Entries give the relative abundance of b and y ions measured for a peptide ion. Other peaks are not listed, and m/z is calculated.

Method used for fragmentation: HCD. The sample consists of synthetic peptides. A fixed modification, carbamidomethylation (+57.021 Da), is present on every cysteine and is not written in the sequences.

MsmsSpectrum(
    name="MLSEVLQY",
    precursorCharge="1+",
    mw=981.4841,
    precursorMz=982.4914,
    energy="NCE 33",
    mz_array=[461.21, 560.27, 245.13, 332.16, 310.14, 673.36, 423.22, 182.08, 801.42, 738.37],
    intensity_array=[100, 75, 66, 32, 27, 17, 14, 4, 4, 2],
    ann=["b4", "b5", "b2", "b3", "y2", "b6", "y3", "y1", "b7", "y6"]
)

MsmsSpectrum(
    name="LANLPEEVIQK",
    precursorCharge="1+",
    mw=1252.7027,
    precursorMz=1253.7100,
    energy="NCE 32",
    mz_array=[842.46, 299.17, 866.46, 767.39, 487.32, 388.26, 616.37, 412.26, 979.55, 955.55, 1069.59, 275.17, 185.13],
    intensity_array=[100, 46, 46, 24, 20, 19, 18, 16, 16, 12, 12, 8, 3],
    ann=["y7", "b3", "b8", "b7", "y4", "y3", "y5", "b4", "b9", "y8", "y9", "y2", "b2"]
)

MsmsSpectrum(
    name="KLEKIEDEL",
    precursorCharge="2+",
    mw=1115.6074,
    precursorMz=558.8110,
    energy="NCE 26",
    mz_array=[988.52, 875.44, 493.26, 856.48, 985.52, 741.45, 428.74, 371.23, 132.10, 612.41, 746.39, 242.19, 499.32, 261.14, 376.17, 505.21],
    intensity_array=[100, 86, 67, 52, 39, 33, 28, 26, 25, 22, 22, 14, 14, 12, 12, 10],
    ann=["y8", "y7", "b8^2", "b7", "b8", "b6", "b7^2", "b3", "y1", "b5", "y6", "b2", "b4", "y2", "y3", "y4"]
)

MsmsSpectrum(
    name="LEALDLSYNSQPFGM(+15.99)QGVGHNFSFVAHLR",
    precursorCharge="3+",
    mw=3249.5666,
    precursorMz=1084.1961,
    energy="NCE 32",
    mz_array=[1009.00, 243.13, 314.17, 1284.66, 1255.10, 542.28, 1298.61, 175.12, 496.30, 886.94, 1412.67, 1116.54, 1173.56, 425.26, 1090.58, 1440.75, 976.54, 829.47, 960.47, 1504.73, 742.44, 1227.64, 288.20, 595.37, 1383.73, 1355.15, 1413.66, 427.26, 1568.81],
    intensity_array=[100, 50, 45, 27, 25, 24, 24, 20, 20, 20, 19, 18, 18, 16, 15, 15, 14, 12, 11, 11, 10, 10, 9, 9, 9, 8, 7, 5, 5],
    ann=["y18^2", "b2", "b3", "y11", "y22^2", "b5", "y23^2", "y1", "y4", "y16^2", "y25^2", "y20^2", "y21^2", "y3", "y9", "y13", "y8", "y7", "y17^2", "y27^2", "y6", "y10", "y2", "y5", "y12", "y24^2", "b26^2", "b4", "y14"]
)